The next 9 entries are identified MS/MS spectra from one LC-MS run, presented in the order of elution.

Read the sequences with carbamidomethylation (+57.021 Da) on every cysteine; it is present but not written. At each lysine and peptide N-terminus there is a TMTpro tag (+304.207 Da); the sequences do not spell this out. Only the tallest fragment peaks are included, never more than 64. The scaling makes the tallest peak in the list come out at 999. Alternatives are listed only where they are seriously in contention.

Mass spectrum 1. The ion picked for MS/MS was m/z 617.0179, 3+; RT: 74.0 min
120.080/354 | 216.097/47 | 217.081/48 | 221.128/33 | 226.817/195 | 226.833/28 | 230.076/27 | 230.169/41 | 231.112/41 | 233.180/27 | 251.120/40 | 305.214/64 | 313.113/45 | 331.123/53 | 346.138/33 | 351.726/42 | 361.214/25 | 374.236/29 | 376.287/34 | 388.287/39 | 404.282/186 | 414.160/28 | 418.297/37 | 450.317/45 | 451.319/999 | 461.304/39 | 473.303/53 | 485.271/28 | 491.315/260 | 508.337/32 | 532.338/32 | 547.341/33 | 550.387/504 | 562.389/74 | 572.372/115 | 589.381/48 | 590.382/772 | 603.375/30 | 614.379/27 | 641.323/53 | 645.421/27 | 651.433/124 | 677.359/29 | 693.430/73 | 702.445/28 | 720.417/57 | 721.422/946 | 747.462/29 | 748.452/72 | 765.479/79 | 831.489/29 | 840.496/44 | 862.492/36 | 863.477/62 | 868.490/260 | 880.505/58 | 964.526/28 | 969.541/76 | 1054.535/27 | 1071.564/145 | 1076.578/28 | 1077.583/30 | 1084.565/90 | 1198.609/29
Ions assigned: {"y1 +K": 451.319, "y2 +V": 550.387, "y3 +T": 651.433, "y4 +N": 765.479, "y5 +D": 880.505, "b1 +V": 404.282, "b2 +S": 491.315, "b3 +V": 590.382, "b4 +M": 721.422, "b5 +F": 868.490, "b6 +T": 969.541, "b7 +D": 1084.565, "b8 +N": 1198.609, "y4-H2O": 747.462, "y4-NH3": 748.452, "y4-H2O^2": 374.236, "y5-H2O": 862.492, "y5-NH3": 863.477, "y6-NH3": 964.526, "b2-H2O": 473.303, "b3-H2O": 572.372, "a1": 376.287, "a3": 562.389, "a4": 693.430, "a5": 840.496, "int NT": 216.097, "int TD": 217.081, "int DN": 230.076, "int TDN-H2O": 313.113, "int TDN": 331.123, "imm. F": 120.080, "intact tag": 305.214}
Proposed peptide: VSVMFTDNTVK
Assignment confidence: 99%
Protein match: DNA 3'-5' helicase (pcrA, Q6MI36)
Location: 740-750

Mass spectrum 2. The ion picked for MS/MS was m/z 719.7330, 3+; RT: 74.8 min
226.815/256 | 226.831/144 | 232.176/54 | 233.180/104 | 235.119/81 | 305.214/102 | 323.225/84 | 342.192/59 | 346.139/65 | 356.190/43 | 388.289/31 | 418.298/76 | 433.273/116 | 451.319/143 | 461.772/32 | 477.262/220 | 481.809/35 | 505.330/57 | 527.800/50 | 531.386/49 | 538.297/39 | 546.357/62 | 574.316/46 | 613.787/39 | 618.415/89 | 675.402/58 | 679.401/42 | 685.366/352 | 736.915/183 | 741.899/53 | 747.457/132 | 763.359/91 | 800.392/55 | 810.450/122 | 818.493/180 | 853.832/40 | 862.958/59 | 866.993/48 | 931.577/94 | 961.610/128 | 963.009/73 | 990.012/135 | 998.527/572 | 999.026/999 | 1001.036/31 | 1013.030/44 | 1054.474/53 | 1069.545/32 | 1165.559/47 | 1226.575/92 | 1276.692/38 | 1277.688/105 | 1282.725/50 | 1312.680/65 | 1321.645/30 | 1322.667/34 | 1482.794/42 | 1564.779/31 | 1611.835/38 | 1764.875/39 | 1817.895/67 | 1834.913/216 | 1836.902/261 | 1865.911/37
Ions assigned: {"y4": 538.297, "y5 +F": 685.366, "y6 +D": 800.392, "y9 +SYK": 1482.794, "y9^2": 741.899, "y10 +E": 1611.835, "y11^2 +L": 862.958, "b1 +Q": 433.273, "b2 +L": 546.357, "b3 +E": 675.402, "b6^2 +SYK": 679.401, "b7^2 +D": 736.915, "b8^2 +F": 810.450, "b9^2 +L": 866.993, "intact tag": 305.214}
Proposed peptide: QLESYKDFLYSR
Assignment confidence: 99%
Protein match: Uncharacterized protein (Bd3074, Q6MIS4)
Location: 43-54

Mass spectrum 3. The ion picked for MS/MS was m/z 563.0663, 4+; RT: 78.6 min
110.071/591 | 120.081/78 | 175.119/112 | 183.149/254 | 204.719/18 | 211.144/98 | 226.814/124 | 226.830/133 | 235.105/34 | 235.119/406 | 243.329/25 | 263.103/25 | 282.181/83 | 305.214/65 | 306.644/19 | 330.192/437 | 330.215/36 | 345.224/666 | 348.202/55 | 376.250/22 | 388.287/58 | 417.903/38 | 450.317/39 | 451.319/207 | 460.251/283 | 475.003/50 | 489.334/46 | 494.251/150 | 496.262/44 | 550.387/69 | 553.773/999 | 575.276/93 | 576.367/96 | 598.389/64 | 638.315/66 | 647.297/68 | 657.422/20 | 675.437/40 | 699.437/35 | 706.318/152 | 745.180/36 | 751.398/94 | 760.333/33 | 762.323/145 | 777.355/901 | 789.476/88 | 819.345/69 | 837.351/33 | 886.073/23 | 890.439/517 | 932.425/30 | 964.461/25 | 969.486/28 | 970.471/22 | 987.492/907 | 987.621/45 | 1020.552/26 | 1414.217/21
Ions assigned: {"y1 +K": 451.319, "y2 +F": 598.389, "y3 +T": 699.437, "b1 +A": 376.250, "b2 +L": 489.334, "b3 +S": 576.367, "b4 +V": 675.437, "b5 +N": 789.476, "b4-H2O": 657.422, "imm. F": 120.081, "intact tag": 305.214}
Proposed peptide: ALSVNVSAENFNTFK
Assignment confidence: 90%
Protein match: Protein GrpE (grpE, Q6MGQ3)
Location: 81-95

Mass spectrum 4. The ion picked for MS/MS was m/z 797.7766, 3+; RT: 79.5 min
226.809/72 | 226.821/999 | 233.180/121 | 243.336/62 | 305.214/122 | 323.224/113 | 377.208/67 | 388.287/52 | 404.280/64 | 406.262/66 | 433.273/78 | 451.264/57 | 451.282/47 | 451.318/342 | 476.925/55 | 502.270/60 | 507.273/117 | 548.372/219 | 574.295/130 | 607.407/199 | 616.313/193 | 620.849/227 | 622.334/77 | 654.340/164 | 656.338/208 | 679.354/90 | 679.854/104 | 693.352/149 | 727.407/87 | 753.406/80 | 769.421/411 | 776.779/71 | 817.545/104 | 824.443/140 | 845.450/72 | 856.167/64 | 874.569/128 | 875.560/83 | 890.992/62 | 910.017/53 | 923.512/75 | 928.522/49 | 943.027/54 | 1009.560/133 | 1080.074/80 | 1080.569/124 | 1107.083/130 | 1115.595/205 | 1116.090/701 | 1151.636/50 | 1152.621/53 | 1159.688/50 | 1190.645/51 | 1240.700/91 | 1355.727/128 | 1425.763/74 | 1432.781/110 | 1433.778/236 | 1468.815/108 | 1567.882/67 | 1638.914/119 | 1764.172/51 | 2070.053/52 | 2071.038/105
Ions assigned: {"y5": 574.295, "y8 +FSK": 1240.700, "y8^2": 620.849, "y9 +D": 1355.727, "y10 +I": 1468.815, "y11 +V": 1567.882, "y12 +A": 1638.914, "y14^2 +FV": 943.027, "b2 +SD": 507.273, "b3 +F": 654.340, "b4 +V": 753.406, "b5 +A": 824.443, "b6 +V": 923.512, "b8 +ID": 1151.636, "intact tag": 305.214}
Proposed peptide: SDFVAVIDFSKPSSQR
Assignment confidence: 99%
Protein match: Murein L,D-transpeptidase catalytic domain family protein (Bd2940, Q6MJ45)
Location: 87-102

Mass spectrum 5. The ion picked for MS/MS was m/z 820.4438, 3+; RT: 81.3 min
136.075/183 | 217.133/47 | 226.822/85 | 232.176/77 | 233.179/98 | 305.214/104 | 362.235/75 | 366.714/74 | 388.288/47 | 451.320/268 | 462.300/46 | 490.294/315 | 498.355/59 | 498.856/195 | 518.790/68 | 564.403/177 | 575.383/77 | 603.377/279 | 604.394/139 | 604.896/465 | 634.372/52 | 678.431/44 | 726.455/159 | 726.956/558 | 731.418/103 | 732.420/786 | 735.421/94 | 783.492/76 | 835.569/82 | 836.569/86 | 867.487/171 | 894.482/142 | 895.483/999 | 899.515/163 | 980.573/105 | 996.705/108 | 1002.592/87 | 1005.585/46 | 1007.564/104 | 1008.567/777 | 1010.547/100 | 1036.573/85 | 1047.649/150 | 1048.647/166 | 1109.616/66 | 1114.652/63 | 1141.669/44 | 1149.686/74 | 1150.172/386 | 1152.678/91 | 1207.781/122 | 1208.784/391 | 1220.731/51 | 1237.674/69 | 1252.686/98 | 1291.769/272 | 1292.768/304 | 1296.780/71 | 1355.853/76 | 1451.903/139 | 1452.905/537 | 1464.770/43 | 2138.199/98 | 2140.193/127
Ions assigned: {"y1 +K": 451.320, "y2 +L": 564.403, "y5 +GYD": 899.515, "y6 +H": 1036.573, "y6^2": 518.790, "b3 +LTD": 634.372, "b4 +T": 735.421, "b6 +FQ": 1010.547, "b7 +V": 1109.616, "b8 +Q": 1237.674, "imm. Y": 136.075, "intact tag": 305.214}
Proposed peptide: LTDTFQVQWHGYDLK
Assignment confidence: 90%
Protein match: DNA polymerase I (polA, Q6MPP6)
Location: 378-392
Probable co-eluting peptide: GQIEYIPFPDKLK (3+), giving b2 490.294, b3 603.377, b4 732.420, b5 895.483, y3 996.705, b6 1008.567, y5 1208.784, b8 1252.686, y6 1355.853, y7 1452.905, b10 1464.770

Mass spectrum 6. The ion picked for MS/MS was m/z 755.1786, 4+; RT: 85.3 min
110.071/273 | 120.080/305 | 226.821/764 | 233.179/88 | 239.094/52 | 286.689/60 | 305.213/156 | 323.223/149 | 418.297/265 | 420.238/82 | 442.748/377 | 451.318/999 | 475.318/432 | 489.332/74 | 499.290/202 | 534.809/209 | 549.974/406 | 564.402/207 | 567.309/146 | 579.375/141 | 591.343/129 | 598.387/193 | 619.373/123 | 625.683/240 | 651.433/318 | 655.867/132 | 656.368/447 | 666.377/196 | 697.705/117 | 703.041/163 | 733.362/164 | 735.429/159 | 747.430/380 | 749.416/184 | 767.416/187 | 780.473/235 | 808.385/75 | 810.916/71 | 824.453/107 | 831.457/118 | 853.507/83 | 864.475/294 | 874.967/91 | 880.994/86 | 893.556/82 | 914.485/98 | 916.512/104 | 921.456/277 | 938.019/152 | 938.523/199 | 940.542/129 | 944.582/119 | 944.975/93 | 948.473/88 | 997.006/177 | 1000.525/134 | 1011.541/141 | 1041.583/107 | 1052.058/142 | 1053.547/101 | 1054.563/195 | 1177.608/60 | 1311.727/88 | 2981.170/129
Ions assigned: {"y1 +K": 451.318, "y2 +L": 564.402, "y3 +S": 651.433, "y4 +E": 780.473, "y5 +L": 893.556, "b4": 619.373, "b5 +Q": 747.430, "b6^2 +H": 442.748, "b7^2 +I": 499.290, "b8^2 +A": 534.809, "b9^2 +L": 591.343, "b13^2": 824.453, "b13^3": 549.974, "b14^2 +I": 880.994, "b15^2 +N": 938.019, "b15^3": 625.683, "b17-NH3^2": 1054.563, "imm. H": 110.071, "intact tag": 305.213, "b15^2 13C": 938.523}
Proposed peptide: GSGIQHIALLTHDINYSLESLK
Assignment confidence: 99%
Protein match: 4-hydroxyphenylpyruvate dioxygenase (Bd3543, Q6MHJ8)
Location: 235-256

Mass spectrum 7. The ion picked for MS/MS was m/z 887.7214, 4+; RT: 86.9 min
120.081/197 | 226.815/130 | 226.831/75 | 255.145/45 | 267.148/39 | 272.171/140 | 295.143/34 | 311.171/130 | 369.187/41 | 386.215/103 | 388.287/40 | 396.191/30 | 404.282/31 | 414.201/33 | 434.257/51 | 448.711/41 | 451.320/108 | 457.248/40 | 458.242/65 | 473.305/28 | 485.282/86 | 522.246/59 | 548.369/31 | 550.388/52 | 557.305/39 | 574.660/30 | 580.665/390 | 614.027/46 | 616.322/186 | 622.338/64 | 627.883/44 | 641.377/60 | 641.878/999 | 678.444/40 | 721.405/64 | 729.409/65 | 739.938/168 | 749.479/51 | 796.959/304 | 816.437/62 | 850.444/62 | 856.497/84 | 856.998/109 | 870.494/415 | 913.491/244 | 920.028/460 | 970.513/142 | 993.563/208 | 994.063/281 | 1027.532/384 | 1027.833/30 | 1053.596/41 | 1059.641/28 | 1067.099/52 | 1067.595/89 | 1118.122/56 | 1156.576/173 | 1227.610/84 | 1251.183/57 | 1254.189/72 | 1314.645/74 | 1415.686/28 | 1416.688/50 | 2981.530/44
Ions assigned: {"y2 +PR": 272.171, "y3 +N": 386.215, "y4 +V": 485.282, "y5 +M": 616.322, "y6 +L": 729.409, "y7 +S": 816.437, "y8 +P": 913.491, "y8^2": 457.248, "y9 +G": 970.513, "y10 +G": 1027.532, "y11 +E": 1156.576, "y12 +A": 1227.610, "y13 +S": 1314.645, "y14 +T": 1415.686, "b1 +E": 434.257, "b3 +TS": 622.338, "b4 +V": 721.405, "b5 +E": 850.444, "b6^2 +K": 641.878, "b8^2 +PV": 739.938, "b9^2 +N": 796.959, "b10^2 +F": 870.494, "b11^2 +V": 920.028, "b12^2 +F": 993.563, "b13^2 +F": 1067.099, "y2-NH3": 255.145, "y3-NH3": 369.187, "int FF-CO": 267.148, "int FF": 295.143, "int PVN": 311.171, "int FFT": 396.191, "int PVNF": 458.242, "int PVNFV": 557.305, "imm. F": 120.081, "b12^2 13C": 994.063, "b13^2 13C": 1067.595}
Proposed peptide: ETSVEKPVNFVFFTSAEGGPSLMVNPR
Assignment confidence: 99%
Protein match: Transport protein involved in the [Fe-S] cluster assembly (sufD, Q6MRA4)
Location: 140-166

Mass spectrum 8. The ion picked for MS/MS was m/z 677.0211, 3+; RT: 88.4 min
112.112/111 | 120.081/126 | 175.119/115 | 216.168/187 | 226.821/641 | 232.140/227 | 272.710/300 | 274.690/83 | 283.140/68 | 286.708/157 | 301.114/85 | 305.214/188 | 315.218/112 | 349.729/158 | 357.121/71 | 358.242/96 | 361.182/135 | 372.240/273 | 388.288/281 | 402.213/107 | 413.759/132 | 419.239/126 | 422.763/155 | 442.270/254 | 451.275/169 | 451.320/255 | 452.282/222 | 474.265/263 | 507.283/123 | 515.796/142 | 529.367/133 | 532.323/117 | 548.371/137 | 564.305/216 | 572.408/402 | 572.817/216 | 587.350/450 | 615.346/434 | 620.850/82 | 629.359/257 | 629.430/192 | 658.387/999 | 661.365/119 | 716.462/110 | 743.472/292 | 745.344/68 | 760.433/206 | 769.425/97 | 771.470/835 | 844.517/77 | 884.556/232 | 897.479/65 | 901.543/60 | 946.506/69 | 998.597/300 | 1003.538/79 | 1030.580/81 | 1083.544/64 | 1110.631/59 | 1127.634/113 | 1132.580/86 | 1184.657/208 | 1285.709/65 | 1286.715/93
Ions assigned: {"y1 +R": 175.119, "y3 +PF": 419.239, "y4 +L": 532.323, "y5 +E": 661.365, "y6 +V": 760.433, "y7 +W": 946.506, "y8 +G": 1003.538, "y9 +E": 1132.580, "b1 +F": 452.282, "b2 +Y": 615.346, "b4 +PG": 769.425, "b5 +Q": 897.479, "b7 +EG": 1083.544, "y3-NH3": 402.213, "a2": 587.350, "int PGQ": 283.140, "imm. F": 120.081, "intact tag": 305.214}
Proposed peptide: FYPGQEGWVELPFR
Assignment confidence: 99%
Protein match: TonB C-terminal domain-containing protein (Bd3768, Q6MGZ7)
Location: 437-450

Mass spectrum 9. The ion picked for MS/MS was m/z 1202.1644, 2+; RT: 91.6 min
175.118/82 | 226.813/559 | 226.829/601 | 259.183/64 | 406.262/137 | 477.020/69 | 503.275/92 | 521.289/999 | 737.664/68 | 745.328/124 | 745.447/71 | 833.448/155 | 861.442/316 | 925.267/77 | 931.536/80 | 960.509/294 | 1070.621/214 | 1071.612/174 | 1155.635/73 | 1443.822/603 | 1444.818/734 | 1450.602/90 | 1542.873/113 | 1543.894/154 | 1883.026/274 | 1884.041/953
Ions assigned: {"y1 +R": 175.118, "y10": 1070.621, "y13 +PLY": 1443.822, "y14 +V": 1542.873, "y17 +PGW": 1883.026, "b1 +T": 406.262, "b2 +D": 521.289, "b5 +PGW": 861.442, "b6 +V": 960.509, "b2-H2O": 503.275, "a5": 833.448, "y13 13C": 1444.818}
Proposed peptide: TDPGWVPLYPSISGLLVER
Assignment confidence: 90%
Protein match: Phosphoenolpyruvate synthase (ppsA, Q6MIK2)
Location: 827-845

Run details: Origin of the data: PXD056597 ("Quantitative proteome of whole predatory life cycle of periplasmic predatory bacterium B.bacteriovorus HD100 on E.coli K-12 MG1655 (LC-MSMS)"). The sample originates from Bdellovibrio bacteriovorus HD100. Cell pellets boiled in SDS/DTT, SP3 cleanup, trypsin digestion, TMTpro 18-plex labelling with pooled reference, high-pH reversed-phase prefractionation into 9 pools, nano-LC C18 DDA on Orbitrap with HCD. The sample: strain: HD100 and K-12 MG1655; material: cell pellet; genotype: wild type; medium: Ca/HEPES buffer. Protein digestion was performed with trypsin. Instrument for these spectra: Orbitrap Fusion Lumos.